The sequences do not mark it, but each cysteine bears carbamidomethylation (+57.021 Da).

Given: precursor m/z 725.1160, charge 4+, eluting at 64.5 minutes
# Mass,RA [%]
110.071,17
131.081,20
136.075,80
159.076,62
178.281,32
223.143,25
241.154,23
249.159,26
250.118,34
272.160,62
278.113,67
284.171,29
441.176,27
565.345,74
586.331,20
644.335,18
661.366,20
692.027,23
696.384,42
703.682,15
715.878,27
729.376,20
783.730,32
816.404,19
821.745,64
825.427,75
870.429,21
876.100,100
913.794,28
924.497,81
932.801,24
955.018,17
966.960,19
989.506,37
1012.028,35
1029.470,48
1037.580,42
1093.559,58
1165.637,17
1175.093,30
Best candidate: TGLYNYYDDEKEKLQIVEMPLAHK, 99%
Elemental formula: C131H201N31O41S | Monoisotopic mass: 2896.4317 Da | Matched intensity: 74% | Bonds covered: 14 of 23 | From protein: Serpin H1 (SERPINH1, P50454) | Protein's organism: Homo sapiens | Measured neutral mass: 2896.435 Da | Residues whose order the peaks leave open: D8-L14, P20-A22, H23-K24
Marked peaks:
- 110.071: immonium H
- 131.081: a2
- 136.075: immonium Y
- 159.076: b2
- 250.118: internal-YN-CO
- 272.160: b3
- 278.113: internal-YN
- 284.171: y2
- 441.176: internal-YNY
- 565.345: y5
- 696.384: y6
- 729.376: y18+++
- 783.730: y19+++
- 821.745: y20+++
- 825.427: y7
- 876.100: y21+++
- 913.794: y22+++
- 924.497: y8
- 932.801: y23+++
- 1012.028: y17++
- 1037.580: y9
- 1093.559: y18++
- 1165.637: y10
- 1175.093: y19++

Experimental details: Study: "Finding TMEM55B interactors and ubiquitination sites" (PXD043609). Sample origin: Homo sapiens. Experimental condition: strain: U2OS; material: cells; genotype: overexpression of TMEM55B-GFP; extract: GFP immunoprecipitation, gel bands. enzyme=trypsin. Acquisition: HCD on Orbitrap Fusion Lumos.